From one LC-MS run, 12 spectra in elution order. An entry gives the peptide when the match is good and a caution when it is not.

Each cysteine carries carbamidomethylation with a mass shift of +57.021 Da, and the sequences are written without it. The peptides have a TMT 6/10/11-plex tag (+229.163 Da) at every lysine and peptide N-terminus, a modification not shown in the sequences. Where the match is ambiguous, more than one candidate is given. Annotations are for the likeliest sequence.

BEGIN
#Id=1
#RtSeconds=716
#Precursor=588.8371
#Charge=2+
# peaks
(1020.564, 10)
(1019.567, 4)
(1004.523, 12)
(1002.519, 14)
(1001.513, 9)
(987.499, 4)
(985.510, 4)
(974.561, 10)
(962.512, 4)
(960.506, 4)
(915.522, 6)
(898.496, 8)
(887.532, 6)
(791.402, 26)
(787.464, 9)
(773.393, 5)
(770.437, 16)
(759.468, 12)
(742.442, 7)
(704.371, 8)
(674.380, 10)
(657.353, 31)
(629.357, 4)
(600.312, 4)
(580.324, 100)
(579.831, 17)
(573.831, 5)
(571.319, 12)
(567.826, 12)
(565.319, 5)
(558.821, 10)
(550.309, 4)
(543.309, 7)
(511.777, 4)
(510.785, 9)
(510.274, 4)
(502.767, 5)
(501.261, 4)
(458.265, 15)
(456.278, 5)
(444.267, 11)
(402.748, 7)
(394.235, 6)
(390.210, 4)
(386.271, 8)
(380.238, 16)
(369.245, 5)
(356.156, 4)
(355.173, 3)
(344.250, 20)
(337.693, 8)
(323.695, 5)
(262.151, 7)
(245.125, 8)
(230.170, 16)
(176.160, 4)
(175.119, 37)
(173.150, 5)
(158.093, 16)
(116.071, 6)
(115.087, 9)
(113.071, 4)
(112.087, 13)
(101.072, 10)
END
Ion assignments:
m/z 101.072: imm. Q
m/z 112.087: imm. R-NH3
m/z 158.093: y1-NH3
m/z 175.119: y1
m/z 230.170: intact tag
m/z 245.125: y2-NH3
m/z 262.151: y2
m/z 337.693: b4++
m/z 386.271: b1
m/z 390.210: y3
m/z 394.235: b5++
m/z 456.278: b2-NH3
m/z 458.265: b6++
m/z 543.309: b3-NH3
m/z 579.831: prec-H2O++
m/z 580.324: prec-NH3++
m/z 600.312: y5-NH3
m/z 657.353: b4-NH3
m/z 674.380: b4
m/z 704.371: y6
m/z 759.468: a5
m/z 770.437: b5-NH3
m/z 773.393: y7-H2O
m/z 787.464: b5
m/z 791.402: y7
m/z 887.532: a6
m/z 898.496: b6-NH3
m/z 915.522: b6
Putative IDs:
1. RSSNLQSR - 99%
Modifications: only the fixed ones
Error: +1.9 ppm
Protein: LIM domain-binding protein 3 (Ldb3, Q9JKS4)
Measured neutral mass: 1175.660 Da

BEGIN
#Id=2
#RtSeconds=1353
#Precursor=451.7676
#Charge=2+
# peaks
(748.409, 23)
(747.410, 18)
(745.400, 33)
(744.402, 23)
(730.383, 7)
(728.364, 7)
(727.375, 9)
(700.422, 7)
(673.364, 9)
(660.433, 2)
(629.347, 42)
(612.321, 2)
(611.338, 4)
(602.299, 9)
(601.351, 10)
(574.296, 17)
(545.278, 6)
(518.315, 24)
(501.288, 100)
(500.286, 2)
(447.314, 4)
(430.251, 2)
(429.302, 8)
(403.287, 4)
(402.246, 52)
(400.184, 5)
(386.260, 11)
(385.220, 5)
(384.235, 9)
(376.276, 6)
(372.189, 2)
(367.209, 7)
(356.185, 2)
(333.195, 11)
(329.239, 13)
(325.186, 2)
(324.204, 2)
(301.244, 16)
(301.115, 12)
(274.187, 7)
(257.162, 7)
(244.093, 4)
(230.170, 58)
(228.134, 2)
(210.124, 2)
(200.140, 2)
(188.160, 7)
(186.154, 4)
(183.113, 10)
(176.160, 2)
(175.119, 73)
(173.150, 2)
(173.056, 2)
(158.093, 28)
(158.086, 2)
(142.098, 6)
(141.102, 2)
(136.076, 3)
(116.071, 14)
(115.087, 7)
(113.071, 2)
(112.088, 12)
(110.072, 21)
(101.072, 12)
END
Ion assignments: none made
Putative IDs: no reliable match
Measured neutral mass: 901.521 Da

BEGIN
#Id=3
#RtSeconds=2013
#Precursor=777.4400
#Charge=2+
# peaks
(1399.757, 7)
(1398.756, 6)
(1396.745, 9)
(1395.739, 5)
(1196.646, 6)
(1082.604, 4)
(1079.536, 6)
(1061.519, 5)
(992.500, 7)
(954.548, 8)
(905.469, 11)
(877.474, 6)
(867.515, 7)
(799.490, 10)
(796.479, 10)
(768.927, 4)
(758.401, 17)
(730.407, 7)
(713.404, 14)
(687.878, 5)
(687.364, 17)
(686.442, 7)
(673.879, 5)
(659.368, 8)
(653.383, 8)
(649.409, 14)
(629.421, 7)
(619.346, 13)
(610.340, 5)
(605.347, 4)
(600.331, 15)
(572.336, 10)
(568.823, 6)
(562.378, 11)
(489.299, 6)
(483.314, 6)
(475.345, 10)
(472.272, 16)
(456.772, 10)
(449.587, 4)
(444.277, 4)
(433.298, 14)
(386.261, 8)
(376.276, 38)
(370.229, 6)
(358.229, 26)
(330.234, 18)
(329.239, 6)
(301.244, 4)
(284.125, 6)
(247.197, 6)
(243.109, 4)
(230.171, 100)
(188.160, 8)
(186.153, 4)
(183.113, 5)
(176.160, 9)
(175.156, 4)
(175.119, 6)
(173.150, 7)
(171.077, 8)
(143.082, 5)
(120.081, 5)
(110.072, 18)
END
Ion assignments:
m/z 120.081: imm. F
m/z 230.171: intact tag
m/z 243.109: int. NQ
m/z 330.234: a1
m/z 358.229: b1
m/z 376.276: y1
m/z 444.277: a2
m/z 472.272: b2
m/z 475.345: y2
m/z 562.378: y3
m/z 572.336: a3
m/z 600.331: b3
m/z 649.409: y4
m/z 659.368: a4
m/z 687.364: b4
m/z 730.407: a5
m/z 758.401: b5
m/z 768.927: prec-NH3++
m/z 796.479: y5
m/z 867.515: y6
m/z 877.474: a6
m/z 905.469: b6
m/z 954.548: y7
m/z 992.500: b7
m/z 1061.519: b8-H2O
m/z 1079.536: b8
m/z 1082.604: y8
m/z 1196.646: y9
Putative IDs:
1. QNQSAFSSVK - 99%
Modifications: only the fixed ones
Error: +2.5 ppm
Protein: Xin actin-binding repeat-containing protein 2 (Xirp2, Q4U4S6)
Measured neutral mass: 1552.865 Da

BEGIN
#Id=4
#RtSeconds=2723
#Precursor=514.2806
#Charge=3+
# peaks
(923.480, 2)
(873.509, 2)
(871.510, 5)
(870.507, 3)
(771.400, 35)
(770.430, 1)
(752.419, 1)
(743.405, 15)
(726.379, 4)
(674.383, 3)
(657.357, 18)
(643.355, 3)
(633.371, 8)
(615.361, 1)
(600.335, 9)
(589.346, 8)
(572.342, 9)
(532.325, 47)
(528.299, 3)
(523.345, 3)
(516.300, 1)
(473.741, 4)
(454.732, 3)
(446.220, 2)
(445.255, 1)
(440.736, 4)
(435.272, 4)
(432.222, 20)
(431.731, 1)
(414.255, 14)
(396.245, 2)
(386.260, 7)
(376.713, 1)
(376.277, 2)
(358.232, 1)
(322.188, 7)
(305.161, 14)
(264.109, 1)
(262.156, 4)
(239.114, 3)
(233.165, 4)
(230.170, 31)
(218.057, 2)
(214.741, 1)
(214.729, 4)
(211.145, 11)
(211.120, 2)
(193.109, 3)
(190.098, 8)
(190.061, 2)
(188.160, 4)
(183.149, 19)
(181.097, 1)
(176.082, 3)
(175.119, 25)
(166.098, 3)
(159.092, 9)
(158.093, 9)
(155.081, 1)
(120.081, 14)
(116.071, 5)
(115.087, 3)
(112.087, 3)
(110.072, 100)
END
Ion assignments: none made
Putative IDs: unidentified
Measured neutral mass: 1539.820 Da

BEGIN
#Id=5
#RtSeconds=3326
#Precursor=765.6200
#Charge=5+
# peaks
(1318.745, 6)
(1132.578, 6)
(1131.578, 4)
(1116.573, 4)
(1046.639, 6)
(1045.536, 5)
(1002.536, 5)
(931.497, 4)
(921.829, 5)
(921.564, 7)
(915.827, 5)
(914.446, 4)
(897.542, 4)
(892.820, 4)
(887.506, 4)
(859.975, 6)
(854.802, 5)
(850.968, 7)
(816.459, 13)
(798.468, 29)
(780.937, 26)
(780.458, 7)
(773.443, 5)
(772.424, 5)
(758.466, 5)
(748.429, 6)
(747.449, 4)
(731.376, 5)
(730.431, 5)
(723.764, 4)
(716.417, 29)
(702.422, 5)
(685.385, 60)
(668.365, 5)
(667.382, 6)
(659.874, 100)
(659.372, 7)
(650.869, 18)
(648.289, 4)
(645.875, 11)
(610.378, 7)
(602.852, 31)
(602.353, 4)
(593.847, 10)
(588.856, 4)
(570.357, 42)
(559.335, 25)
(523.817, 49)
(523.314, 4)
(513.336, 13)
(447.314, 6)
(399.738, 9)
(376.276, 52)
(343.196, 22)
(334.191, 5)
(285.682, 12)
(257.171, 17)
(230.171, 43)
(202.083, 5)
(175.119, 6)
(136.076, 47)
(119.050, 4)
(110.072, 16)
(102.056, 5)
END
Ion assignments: none made
Putative IDs: unassigned
Measured neutral mass: 3823.064 Da

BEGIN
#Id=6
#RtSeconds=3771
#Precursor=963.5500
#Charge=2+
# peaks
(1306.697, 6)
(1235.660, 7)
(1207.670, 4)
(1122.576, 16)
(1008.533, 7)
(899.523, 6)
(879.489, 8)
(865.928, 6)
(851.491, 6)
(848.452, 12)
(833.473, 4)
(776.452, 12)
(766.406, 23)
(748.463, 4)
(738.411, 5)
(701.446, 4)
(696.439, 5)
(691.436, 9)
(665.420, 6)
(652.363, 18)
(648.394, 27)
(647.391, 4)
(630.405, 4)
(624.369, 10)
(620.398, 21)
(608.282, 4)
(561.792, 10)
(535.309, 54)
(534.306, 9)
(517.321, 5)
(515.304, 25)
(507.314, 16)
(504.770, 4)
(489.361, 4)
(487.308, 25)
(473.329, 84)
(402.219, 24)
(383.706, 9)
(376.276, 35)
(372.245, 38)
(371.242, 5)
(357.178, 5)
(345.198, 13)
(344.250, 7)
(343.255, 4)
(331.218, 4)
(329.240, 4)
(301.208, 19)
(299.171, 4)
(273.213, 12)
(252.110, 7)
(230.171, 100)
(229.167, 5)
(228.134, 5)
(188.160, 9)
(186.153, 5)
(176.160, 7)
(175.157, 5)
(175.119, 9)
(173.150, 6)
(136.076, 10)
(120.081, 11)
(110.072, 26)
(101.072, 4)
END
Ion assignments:
m/z 110.072: imm. H
m/z 120.081: imm. F
m/z 228.134: int. NL
m/z 230.171: intact tag
m/z 252.110: int. HN
m/z 299.171: int. NIA
m/z 345.198: b1
m/z 357.178: int. NLE
m/z 376.276: y1
m/z 402.219: b2
m/z 473.329: y2
m/z 487.308: a3
m/z 504.770: b7++
m/z 515.304: b3
m/z 561.792: b8++
m/z 620.398: y3
m/z 624.369: a4
m/z 652.363: b4
m/z 691.436: y4
m/z 738.411: a5
m/z 766.406: b5
m/z 851.491: a6
m/z 879.489: b6
m/z 1008.533: b7
m/z 1122.576: b8
m/z 1207.670: a9
m/z 1235.660: b9
m/z 1306.697: b10
Putative IDs:
1. DGIHNLENIAFPK - 99%
Modifications: only the fixed ones
Error: +4.1 ppm
Protein: Proteasome subunit beta type-2 (Psmb2, Q9R1P3)
Measured neutral mass: 1925.085 Da

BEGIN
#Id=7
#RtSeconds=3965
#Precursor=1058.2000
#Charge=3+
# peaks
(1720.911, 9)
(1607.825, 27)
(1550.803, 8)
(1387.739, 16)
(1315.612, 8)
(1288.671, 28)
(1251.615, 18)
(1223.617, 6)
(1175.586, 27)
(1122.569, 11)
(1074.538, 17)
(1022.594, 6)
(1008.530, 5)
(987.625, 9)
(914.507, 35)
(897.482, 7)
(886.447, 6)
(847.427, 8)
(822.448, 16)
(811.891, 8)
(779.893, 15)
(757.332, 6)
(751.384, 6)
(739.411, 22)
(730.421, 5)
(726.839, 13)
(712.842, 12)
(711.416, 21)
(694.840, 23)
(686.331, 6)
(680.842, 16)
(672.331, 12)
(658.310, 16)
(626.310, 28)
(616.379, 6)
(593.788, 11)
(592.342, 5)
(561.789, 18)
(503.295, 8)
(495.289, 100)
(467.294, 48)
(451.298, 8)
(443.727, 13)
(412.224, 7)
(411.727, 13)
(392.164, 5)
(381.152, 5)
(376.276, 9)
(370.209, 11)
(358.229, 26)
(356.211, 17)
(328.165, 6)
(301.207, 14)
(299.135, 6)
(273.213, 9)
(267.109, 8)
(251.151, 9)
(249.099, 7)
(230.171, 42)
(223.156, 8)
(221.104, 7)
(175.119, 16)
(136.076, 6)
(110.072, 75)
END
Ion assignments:
m/z 110.072: imm. H
m/z 136.076: imm. Y
m/z 175.119: y1
m/z 223.156: int. HL-CO
m/z 230.171: intact tag
m/z 249.099: int. EH-H2O
m/z 251.151: int. HL
m/z 267.109: int. EH
m/z 273.213: a1
m/z 299.135: int. PSN
m/z 301.207: b1
m/z 358.229: b2
m/z 370.209: b5++
m/z 381.152: int. NEH
m/z 392.164: int. PFM[Oxidation]
m/z 443.727: b6++
m/z 467.294: a3
m/z 495.289: b3
m/z 503.295: y5
m/z 592.342: b4
m/z 593.788: b8++
m/z 616.379: y6
m/z 658.310: b9++
m/z 711.416: a5
m/z 726.839: b10++
m/z 730.421: y7
m/z 739.411: b5
m/z 811.891: b12++
m/z 822.448: b6-CH4SO
m/z 886.447: b6
m/z 897.482: y9-NH3
m/z 914.507: y9
m/z 1008.530: b7-CH4SO
m/z 1074.538: y10
m/z 1122.569: b8-CH4SO
m/z 1175.586: y11
m/z 1251.615: b9-CH4SO
m/z 1288.671: y12
m/z 1315.612: b9
m/z 1387.739: y13
m/z 1550.803: y14
m/z 1607.825: y15
m/z 1720.911: y16
Putative IDs:
1. AGHPFM[Oxidation]WNEHLGYVLTCPSNLGTGLR - 99%
Modifications: oxidation on M6
Error: +6.2 ppm
Protein: Creatine kinase M-type (Ckm, P07310)
Measured neutral mass: 3171.578 Da

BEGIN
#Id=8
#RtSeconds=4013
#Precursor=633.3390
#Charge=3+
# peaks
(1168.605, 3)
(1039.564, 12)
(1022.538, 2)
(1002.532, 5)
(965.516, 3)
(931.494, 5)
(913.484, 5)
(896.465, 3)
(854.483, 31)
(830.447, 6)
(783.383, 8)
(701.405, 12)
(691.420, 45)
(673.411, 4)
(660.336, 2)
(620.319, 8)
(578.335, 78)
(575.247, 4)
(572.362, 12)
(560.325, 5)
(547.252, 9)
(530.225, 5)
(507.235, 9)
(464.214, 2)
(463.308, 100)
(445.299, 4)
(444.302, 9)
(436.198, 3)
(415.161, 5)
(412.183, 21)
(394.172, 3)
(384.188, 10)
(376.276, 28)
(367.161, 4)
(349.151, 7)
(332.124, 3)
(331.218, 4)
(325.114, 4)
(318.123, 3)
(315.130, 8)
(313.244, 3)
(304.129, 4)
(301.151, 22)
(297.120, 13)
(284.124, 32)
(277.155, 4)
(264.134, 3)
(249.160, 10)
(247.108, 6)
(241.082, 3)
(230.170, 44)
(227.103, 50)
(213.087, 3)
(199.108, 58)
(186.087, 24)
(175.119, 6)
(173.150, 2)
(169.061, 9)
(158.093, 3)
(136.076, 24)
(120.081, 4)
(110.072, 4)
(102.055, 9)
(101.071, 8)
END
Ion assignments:
m/z 101.071: imm. Q
m/z 102.055: imm. E
m/z 136.076: imm. Y
m/z 158.093: y1-NH3
m/z 175.119: y1
m/z 230.170: intact tag
m/z 318.123: y2-NH3
m/z 331.218: b1
m/z 436.198: y3
m/z 444.302: b2
m/z 507.235: y4
m/z 572.362: b3
m/z 620.319: y5
m/z 673.411: a4
m/z 701.405: b4
m/z 783.383: y6
m/z 830.447: b5
m/z 896.465: y7
m/z 913.484: b6-H2O
m/z 931.494: b6
m/z 1002.532: b7
Putative IDs:
1. TLQEETALYLATCR - 90%
Modifications: only the fixed ones
Error: +7.0 ppm
Protein: Ankyrin repeat and SOCS box protein 2 (Asb2, Q8K0L0)
Measured neutral mass: 1896.995 Da

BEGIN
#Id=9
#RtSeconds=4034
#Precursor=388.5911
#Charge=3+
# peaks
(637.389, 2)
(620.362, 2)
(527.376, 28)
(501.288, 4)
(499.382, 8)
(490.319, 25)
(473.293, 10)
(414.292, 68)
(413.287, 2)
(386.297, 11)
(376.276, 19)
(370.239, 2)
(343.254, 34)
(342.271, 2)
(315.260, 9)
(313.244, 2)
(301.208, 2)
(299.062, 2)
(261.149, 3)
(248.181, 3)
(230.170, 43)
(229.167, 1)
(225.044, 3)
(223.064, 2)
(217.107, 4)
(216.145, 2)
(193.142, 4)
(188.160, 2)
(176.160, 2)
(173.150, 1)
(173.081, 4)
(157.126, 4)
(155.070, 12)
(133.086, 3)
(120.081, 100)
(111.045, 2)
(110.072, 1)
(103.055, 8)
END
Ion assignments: none made
Putative IDs: not identified
Measured neutral mass: 1162.751 Da

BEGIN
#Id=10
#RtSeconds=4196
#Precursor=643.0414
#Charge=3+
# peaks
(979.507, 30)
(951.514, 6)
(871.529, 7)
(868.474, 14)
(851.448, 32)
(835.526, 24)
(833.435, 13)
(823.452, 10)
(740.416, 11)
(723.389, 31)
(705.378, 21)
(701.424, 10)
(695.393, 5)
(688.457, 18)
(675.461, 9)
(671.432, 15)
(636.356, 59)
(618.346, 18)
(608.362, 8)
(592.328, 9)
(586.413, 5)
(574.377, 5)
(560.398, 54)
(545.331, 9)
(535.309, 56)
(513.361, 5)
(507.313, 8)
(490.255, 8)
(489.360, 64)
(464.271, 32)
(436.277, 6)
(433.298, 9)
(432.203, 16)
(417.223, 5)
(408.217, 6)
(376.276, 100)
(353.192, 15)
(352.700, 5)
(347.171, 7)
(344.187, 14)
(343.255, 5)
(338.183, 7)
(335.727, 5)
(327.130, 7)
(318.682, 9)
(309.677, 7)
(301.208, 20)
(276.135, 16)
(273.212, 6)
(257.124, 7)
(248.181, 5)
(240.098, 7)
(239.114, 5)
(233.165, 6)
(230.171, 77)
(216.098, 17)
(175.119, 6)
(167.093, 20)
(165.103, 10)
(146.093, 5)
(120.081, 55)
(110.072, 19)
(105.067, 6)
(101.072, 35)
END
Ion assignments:
m/z 101.072: imm. Q
m/z 120.081: imm. F
m/z 216.098: int. SQ
m/z 230.171: intact tag
m/z 257.124: int. QQ
m/z 273.212: a1
m/z 276.135: int. FQ
m/z 301.208: b1
m/z 347.171: int. FQA
m/z 376.276: y1
m/z 436.277: a2
m/z 464.271: b2
m/z 489.360: y2
m/z 507.313: a3
m/z 535.309: b3
m/z 560.398: y3
m/z 608.362: a4
m/z 618.346: b4-H2O
m/z 636.356: b4
m/z 671.432: y4-NH3
m/z 688.457: y4
m/z 695.393: a5
m/z 705.378: b5-H2O
m/z 723.389: b5
m/z 823.452: a6
m/z 833.435: b6-H2O
m/z 835.526: y5
m/z 851.448: b6
m/z 951.514: a7
m/z 979.507: b7
Putative IDs:
1. AYATSQQIFQAIK - 99%
Modifications: only the fixed ones
Error: +2.2 ppm
Protein: MICOS complex subunit Mic27 (Apool, Q78IK4)
Measured neutral mass: 1926.102 Da

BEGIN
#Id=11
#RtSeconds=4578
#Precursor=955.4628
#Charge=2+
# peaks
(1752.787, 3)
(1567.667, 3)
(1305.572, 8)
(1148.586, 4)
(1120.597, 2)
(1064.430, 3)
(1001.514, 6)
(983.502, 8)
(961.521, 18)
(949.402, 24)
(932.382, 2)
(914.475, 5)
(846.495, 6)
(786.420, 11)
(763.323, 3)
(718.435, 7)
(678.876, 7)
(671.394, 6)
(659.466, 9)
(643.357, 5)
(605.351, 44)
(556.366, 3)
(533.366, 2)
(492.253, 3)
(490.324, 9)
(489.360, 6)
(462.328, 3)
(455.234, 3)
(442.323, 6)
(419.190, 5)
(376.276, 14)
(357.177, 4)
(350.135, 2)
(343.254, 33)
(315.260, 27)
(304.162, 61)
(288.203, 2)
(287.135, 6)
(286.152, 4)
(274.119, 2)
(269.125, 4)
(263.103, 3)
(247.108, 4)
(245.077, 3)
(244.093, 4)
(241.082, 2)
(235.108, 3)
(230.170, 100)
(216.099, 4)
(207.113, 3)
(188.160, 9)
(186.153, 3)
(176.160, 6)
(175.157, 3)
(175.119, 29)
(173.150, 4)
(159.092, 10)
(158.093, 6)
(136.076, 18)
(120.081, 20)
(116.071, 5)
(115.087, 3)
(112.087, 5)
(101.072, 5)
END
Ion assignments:
m/z 101.072: imm. Q
m/z 112.087: imm. R-NH3
m/z 120.081: imm. F
m/z 158.093: y1-NH3
m/z 159.092: imm. W
m/z 175.119: y1
m/z 216.099: int. SQ
m/z 230.170: intact tag
m/z 235.108: int. FD-CO
m/z 244.093: int. QD
m/z 245.077: int. ED
m/z 263.103: int. FD
m/z 274.119: int. WS
m/z 286.152: y2-H2O
m/z 287.135: y2-NH3
m/z 304.162: y2
m/z 315.260: a1
m/z 343.254: b1
m/z 357.177: int. DLQ
m/z 419.190: y3
m/z 462.328: a2
m/z 490.324: b2
m/z 605.351: b3
m/z 718.435: b4
m/z 763.323: y6
m/z 846.495: b5
m/z 932.382: y7-NH3
m/z 949.402: y7
m/z 961.521: b6
m/z 1064.430: y8
m/z 1305.572: y10
m/z 1567.667: y12
Putative IDs:
1. IFDLQDWSQEDER - 99%
Modifications: only the fixed ones
Error: +2.8 ppm
Protein: Succinate--CoA ligase [ADP-forming] subunit beta, mitochondrial (Sucla2, Q9Z2I9)
Measured neutral mass: 1908.911 Da

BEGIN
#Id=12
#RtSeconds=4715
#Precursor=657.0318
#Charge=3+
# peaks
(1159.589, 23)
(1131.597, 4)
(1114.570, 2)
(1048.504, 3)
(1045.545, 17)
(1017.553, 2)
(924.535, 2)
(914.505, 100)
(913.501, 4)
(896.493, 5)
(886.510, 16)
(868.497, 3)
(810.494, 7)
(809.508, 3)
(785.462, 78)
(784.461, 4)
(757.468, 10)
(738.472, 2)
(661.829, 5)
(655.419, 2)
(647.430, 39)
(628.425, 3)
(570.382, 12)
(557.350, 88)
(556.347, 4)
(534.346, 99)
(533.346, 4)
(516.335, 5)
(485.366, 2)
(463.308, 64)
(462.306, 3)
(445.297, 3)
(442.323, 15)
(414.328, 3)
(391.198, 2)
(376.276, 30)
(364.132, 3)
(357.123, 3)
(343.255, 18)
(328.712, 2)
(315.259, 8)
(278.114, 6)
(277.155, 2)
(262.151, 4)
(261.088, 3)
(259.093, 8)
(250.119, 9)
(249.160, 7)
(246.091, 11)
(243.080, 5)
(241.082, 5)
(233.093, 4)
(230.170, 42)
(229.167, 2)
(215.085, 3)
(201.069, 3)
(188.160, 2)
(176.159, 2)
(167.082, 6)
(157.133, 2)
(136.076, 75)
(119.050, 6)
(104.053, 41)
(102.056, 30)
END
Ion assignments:
m/z 102.056: imm. E
m/z 104.053: imm. M
m/z 136.076: imm. Y
m/z 230.170: intact tag
m/z 241.082: int. EE-H2O
m/z 246.091: int. MN
m/z 249.160: int. YL-CO
m/z 250.119: int. NY-CO
m/z 259.093: int. EE
m/z 277.155: int. YL
m/z 278.114: int. NY
m/z 315.259: a1
m/z 343.255: b1
m/z 376.276: y1
m/z 391.198: int. NYL
m/z 414.328: a2
m/z 442.323: b2
m/z 445.297: y2-H2O
m/z 463.308: y2
m/z 516.335: y3-H2O
m/z 534.346: y3
m/z 557.350: b3
m/z 647.430: y4
m/z 757.468: a5
m/z 785.462: b5
m/z 810.494: y5
m/z 886.510: a6
m/z 896.493: b6-H2O
m/z 914.505: b6
m/z 924.535: y6
m/z 1017.553: a7
m/z 1045.545: b7
m/z 1131.597: a8
m/z 1159.589: b8
Putative IDs:
1. LVDVEEMNYLASK - 99%
Modifications: only the fixed ones
Error: +4.7 ppm
Protein: Long-chain-fatty-acid--CoA ligase 1 (Acsl1, P41216)
Measured neutral mass: 1968.074 Da
Probably mixed in: ILNPAAIPEGQFIDSR (3+, m/z 657.37): y2 262.151, b3 570.382, b5 738.472, b6 809.508, y9 1048.504

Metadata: Material from Mus musculus was analysed. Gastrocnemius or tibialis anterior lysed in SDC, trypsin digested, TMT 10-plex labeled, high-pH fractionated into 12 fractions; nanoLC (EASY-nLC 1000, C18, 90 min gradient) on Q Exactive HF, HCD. The digestion used trypsin. The mass spectrometer was Q Exactive HF.